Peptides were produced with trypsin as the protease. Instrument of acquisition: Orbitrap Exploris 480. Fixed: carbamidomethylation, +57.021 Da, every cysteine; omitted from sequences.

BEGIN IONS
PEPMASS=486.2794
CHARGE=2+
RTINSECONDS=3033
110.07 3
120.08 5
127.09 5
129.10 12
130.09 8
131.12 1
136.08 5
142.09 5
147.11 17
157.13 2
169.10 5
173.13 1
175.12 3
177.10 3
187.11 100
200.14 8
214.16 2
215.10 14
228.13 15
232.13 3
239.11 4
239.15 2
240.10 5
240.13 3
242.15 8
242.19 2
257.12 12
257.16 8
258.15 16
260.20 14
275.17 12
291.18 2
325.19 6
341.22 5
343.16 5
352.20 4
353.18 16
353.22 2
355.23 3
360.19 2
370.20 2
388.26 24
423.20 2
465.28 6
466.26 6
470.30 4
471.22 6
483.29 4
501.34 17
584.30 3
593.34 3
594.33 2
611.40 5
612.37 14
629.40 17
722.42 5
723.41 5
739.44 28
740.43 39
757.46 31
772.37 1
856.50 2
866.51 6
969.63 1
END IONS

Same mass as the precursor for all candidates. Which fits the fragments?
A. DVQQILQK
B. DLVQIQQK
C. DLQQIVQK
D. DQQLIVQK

Answer: A, DVQQILQK. Matches (b and y ions) = 10 for A, 2 for B, 2 for C and 2 for D.

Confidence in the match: 99%
Peak annotations:
  187.11 a2
  740.43 y6-NH3
  757.46 y6
  388.26 y3
  629.40 y5
  147.11 y1
  501.34 y4
  258.15 y2-NH3
  228.13 int. VQ
  612.37 y5-NH3
  215.10 b2
  275.17 y2
  257.12 int. QQ
  129.10 y1-H2O
  130.09 y1-NH3
  242.15 int. QI
  257.16 y2-H2O
  200.14 int. VQ-CO
  471.22 b4
  343.16 b3
  483.29 int. QQIL
  584.30 b5
  355.23 int. QIL
  214.16 int. QI-CO